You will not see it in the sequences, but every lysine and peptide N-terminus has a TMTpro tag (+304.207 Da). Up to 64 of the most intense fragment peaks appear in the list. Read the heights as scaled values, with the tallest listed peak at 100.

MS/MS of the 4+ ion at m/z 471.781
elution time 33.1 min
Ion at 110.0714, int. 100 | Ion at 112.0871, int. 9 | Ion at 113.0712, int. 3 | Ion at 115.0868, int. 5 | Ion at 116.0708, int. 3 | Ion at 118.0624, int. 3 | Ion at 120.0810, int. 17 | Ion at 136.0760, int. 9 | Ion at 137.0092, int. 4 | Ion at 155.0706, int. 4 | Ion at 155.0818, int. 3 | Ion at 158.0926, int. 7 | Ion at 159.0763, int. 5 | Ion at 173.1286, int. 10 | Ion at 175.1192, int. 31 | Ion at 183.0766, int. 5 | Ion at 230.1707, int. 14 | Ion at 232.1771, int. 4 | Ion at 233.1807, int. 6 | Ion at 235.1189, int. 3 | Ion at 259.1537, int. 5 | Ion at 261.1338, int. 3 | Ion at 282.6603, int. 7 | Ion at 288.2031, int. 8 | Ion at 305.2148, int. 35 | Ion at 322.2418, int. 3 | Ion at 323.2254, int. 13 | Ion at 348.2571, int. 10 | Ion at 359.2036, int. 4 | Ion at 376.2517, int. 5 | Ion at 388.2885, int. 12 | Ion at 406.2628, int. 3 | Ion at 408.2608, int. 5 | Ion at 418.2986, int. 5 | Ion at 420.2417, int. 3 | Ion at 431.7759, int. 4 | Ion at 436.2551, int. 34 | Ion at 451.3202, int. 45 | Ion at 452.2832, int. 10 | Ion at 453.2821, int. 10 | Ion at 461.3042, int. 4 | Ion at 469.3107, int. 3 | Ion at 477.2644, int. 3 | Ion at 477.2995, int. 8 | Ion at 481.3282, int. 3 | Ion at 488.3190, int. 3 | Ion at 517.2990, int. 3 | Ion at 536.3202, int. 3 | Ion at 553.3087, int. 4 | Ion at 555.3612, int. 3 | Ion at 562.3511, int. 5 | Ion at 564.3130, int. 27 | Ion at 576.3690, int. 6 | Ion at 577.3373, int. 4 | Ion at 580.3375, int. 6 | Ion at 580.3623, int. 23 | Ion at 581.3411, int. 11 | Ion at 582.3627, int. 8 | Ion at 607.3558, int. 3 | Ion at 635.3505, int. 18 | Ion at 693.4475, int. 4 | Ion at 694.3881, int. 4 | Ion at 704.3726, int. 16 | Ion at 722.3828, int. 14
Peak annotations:
  112.0871 imm(R-NH3)
  158.0926 y1-NH3
  175.1192 y1
  259.1537 y3^2+
  305.2148 cleaved tag
  406.2628 b1
  477.2995 b2
  517.2990 y3
  576.3690 b3
Leading candidate: TAVMIKDRWR
Estimated confidence: fairly confident
Modifications: only the fixed ones | Calculated monoisotopic mass: 1883.1061 Da | Share of listed intensity explained: 16% | Bonds covered: 5 of 9 | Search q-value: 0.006 | Protein: Telomeric repeat-binding factor 2 (TERF2, Q15554) | Position in protein: 525-534 | Taxon: Homo sapiens | Measured neutral mass: 1883.095 Da

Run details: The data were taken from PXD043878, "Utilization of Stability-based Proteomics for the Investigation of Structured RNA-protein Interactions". The sample was sourced from Homo sapiens. The peptides come from proteins digested with trypsin. Fragmentation by HCD; spectra measured on Orbitrap Exploris 480.